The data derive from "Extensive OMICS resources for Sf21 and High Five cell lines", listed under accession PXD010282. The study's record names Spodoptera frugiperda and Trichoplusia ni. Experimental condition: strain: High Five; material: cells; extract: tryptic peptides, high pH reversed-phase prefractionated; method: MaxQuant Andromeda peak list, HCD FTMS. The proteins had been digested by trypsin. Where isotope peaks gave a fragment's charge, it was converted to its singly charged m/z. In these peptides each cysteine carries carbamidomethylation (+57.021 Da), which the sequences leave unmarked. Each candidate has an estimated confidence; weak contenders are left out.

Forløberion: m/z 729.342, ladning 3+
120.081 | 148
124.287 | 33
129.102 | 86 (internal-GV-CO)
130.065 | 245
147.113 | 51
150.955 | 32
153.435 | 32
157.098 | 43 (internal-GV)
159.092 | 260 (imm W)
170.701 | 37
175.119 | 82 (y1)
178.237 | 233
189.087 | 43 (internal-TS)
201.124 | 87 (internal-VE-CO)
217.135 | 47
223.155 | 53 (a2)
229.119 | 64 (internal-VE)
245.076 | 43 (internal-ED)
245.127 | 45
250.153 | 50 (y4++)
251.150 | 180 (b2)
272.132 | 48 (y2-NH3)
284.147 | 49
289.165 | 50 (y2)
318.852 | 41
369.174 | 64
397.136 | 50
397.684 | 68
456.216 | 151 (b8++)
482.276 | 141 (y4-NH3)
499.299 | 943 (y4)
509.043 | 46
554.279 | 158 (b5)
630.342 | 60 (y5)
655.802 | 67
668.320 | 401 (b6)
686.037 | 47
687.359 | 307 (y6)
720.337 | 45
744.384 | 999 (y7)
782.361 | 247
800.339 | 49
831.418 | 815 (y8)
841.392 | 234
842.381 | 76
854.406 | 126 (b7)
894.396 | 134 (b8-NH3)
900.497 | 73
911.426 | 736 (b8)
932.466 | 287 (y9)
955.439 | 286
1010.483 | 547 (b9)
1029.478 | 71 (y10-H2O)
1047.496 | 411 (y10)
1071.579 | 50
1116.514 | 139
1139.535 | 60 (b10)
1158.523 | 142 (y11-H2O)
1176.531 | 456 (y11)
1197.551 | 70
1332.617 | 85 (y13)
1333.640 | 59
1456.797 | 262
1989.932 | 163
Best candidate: HLTAMNWGVEDTSGGMPLNR
Est. probability: 99%
Formula: C92H144N28O30S2 | Monoisotopic mass: 2185.0045 Da | Share of listed intensity explained: 72% | Species: Trichoplusia ni | Measured neutral mass: 2185.004 Da